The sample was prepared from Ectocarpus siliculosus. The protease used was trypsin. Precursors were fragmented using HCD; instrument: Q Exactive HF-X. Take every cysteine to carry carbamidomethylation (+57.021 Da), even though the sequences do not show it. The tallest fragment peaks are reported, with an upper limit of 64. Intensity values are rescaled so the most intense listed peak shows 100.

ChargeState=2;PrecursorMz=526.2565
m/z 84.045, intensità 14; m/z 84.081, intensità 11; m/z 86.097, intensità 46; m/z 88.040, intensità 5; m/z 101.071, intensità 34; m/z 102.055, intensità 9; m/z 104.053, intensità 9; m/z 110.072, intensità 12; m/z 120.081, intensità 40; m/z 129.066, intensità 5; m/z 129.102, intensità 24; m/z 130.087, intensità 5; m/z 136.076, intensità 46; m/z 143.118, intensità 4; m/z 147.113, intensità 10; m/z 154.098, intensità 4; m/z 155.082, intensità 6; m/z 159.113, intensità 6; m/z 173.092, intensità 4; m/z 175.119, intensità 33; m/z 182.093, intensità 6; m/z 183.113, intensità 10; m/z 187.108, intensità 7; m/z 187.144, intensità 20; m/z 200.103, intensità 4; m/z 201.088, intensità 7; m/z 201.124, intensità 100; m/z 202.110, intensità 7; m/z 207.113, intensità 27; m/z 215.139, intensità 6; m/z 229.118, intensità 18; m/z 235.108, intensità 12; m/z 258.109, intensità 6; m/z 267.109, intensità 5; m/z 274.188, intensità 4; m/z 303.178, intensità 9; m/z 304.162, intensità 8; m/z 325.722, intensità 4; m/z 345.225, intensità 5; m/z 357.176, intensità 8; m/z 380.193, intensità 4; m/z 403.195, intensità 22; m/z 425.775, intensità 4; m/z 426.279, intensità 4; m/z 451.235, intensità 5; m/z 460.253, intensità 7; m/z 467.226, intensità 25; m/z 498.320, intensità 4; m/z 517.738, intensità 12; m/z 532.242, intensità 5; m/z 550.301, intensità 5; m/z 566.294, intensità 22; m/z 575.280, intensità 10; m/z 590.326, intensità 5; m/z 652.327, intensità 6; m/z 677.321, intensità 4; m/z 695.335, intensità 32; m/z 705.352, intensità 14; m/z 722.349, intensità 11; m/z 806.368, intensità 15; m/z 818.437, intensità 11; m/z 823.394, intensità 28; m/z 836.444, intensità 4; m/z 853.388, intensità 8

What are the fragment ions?
201.124  a2
86.097  imm(L/I)
136.076  imm(Y)
101.071  imm(Q)
175.119  y1
695.335  y5
823.394  y6
467.226  y3
403.195  y6-H2O 2+
566.294  y4
229.118  b2
806.368  y6-NH3
84.045  imm(E-H2O)
517.738  precursor-NH3 2+
102.055  imm(E)
304.162  y2
357.176  b3
258.109  int. QE
88.040  a1
677.321  y5-H2O

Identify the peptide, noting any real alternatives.
DLQEVYER
Estimated probability: 0.99
Lower-ranked matches: none
Probably mixed in: QAMFDDAVR [z=2] - b2 200.103, y2 274.188, y3 345.225, y4 460.253, y5 575.280, y6 722.349, y7 853.388